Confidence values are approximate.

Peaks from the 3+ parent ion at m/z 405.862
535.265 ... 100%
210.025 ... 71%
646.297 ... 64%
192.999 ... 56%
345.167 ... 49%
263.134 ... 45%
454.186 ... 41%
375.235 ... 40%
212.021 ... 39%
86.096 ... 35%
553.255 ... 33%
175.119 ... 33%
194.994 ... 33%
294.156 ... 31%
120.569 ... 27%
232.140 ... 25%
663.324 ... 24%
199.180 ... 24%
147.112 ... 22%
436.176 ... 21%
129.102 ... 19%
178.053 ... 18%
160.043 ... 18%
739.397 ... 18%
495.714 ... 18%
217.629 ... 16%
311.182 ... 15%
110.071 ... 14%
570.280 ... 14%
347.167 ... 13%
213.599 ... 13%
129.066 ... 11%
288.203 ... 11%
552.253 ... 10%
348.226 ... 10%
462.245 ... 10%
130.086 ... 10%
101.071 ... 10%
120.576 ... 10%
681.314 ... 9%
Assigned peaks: 175.119 is y1; 288.203 is y2; 375.235 is y3; 535.265 is y4; 663.324 is y5; 294.156 is b2; 454.186 is b3; 553.255 is b4; 681.314 is b5; 646.297 is y5-NH3; 436.176 is b3-H2O; 86.096 is immonium L/I; 101.071 is immonium Q; 110.071 is immonium H
Putative IDs: {"HK(fo)C(cam)VQC(cam)SIR": "likely, 75%", "(fo)-HKC(cam)VQC(cam)SIR": "long shot, 10%"}
These differ only in where the modification sits.
Source protein: Zinc finger protein sdc-3 (sdc-3, P34706)
Organism: Caenorhabditis elegans
Precursor neutral mass: 1214.564 Da

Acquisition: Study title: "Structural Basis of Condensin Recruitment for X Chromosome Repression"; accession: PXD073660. Source organism: Caenorhabditis elegans. The sample: treatment: BS3 cross-linking; dose: 0.5 mM BS3; extract: in-gel trypsin digest of cross-linked bands. The peptides result from digestion with trypsin. The instrument in this experiment was Orbitrap Ascend.